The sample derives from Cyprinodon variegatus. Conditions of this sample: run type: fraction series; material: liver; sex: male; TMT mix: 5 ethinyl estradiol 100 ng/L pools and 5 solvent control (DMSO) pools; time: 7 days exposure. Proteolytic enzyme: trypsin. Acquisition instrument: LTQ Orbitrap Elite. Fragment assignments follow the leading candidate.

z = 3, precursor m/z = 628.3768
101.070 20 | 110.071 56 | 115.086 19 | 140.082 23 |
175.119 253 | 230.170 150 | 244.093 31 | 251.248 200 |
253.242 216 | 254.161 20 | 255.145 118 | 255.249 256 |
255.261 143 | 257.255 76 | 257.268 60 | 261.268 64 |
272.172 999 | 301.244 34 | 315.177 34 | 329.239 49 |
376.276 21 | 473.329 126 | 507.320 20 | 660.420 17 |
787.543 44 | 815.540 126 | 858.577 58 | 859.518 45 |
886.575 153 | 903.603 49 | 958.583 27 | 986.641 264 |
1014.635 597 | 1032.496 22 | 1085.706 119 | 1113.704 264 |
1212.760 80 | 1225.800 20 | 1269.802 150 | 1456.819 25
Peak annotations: 175.119 (y1 +R), 272.172 (y2 +P), 329.239 (b1 +[TMT6plex]-V), 815.540 (b3 +K[TMT6plex]E), 886.575 (b4 +A), 1014.635 (b5 +Q), 1113.704 (b6 +V), 1269.802 (b8 +VG), 254.161 (y2-H2O), 255.145 (y2-NH3), 301.244 (a1), 787.543 (a3), 858.577 (a4), 986.641 (a5), 1085.706 (a6), 244.093 (internal QD), 101.070 (immonium Q), 230.170 (cleaved tag)
Sequence: [TMT6plex]-VK[TMT6plex]EAQVVGVQDPR
Match probability: 99%
Not ruled out: nothing close
Modifications: a TMT 6/10/11-plex tag on the N-terminus and a TMT 6/10/11-plex tag on K2; Elemental formula: C77[13C]8H145N21[15N]2O24; Monoisotopic mass: 1882.1042 Da; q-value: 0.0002; Source protein: Medium-chain acyl-CoA ligase ACSF2, mitochondrial (A0A3Q2E2I4); Location: 530-542; Taxon: Cyprinodon variegatus; Residues the ladder does not order: K2-E3, V7-G8, V9-D11